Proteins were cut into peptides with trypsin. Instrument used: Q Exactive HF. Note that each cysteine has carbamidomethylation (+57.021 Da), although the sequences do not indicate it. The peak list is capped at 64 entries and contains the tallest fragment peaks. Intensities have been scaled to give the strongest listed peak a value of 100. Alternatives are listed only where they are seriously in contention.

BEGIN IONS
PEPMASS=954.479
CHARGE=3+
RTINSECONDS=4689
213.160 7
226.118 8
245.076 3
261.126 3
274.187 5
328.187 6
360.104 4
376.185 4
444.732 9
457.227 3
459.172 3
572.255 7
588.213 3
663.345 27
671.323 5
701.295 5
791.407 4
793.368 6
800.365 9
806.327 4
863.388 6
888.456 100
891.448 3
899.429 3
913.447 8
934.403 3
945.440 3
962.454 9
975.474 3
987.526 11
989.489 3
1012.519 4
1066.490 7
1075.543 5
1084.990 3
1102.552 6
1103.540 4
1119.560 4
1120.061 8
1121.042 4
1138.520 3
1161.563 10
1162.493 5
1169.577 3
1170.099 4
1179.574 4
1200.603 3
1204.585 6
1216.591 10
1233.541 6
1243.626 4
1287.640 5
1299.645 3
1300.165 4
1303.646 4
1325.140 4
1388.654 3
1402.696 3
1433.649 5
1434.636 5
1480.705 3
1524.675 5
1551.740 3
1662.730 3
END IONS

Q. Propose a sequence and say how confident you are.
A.
  LVDEDVEIVKFDATANDVPQPYEVR	99%

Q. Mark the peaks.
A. 213.16: b2, 226.12: int(PQ), 245.08: int(DE), 274.19: y2, 328.19: b3, 360.10: int(DED), 444.73: y7++, 457.23: b4, 459.17: int(VDED), 572.26: b5, 663.35: y5, 671.32: b6, 791.41: y6, 800.37: b7, 888.46: y7, 913.45: b8, 987.53: y8, 1012.52: b9, 1102.55: y9, 1216.59: y10, 1287.64: y11, 1325.14: y23++, 1402.70: b12

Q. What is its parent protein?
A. Protein disulfide-isomerase (A0A7M7G183), residues 417 to 441.

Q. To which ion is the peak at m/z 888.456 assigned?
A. The annotation at m/z 888.456 is y7, which stands for the last 7 residues (PQPYEVR), charge 1+.